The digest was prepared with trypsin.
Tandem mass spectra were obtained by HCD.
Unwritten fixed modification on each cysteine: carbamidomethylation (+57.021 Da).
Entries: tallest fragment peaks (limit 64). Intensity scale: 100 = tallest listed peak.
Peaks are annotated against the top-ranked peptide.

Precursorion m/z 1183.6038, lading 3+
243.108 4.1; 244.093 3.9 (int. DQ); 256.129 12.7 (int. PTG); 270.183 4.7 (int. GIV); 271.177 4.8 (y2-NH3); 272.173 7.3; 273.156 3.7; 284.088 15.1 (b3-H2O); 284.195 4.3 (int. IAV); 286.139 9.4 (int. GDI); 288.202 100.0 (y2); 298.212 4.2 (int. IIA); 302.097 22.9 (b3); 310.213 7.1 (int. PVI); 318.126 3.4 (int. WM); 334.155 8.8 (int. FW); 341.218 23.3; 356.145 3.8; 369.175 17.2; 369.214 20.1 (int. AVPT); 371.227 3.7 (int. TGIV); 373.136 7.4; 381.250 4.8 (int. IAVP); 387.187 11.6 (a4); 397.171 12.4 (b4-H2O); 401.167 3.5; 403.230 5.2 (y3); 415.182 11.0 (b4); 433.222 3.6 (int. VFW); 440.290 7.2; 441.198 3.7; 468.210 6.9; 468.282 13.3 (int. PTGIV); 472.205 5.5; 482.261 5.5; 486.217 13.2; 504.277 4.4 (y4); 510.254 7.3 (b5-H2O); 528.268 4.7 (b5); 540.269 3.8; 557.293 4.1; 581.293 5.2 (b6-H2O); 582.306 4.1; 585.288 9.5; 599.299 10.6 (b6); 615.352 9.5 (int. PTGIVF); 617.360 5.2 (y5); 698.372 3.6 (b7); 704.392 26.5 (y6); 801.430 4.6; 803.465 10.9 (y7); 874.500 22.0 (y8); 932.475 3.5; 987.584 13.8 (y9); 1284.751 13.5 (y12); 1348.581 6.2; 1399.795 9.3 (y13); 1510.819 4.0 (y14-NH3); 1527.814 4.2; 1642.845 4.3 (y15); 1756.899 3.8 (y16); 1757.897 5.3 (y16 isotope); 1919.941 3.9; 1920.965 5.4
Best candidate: EGDIIAVPTGIVFWMYNDQDTPVIAVSLTDIR
Posterior probability: 0.99
Mods: none; Error: -0.4 ppm; Matched intensity: 74%; Backbone bonds with an ion: 17 of 31; Precursor neutral mass: 3547.790 Da; Stretches of unproven order: E1-D3, P8-Y16, D18-Q19, T21-V23, I31-R32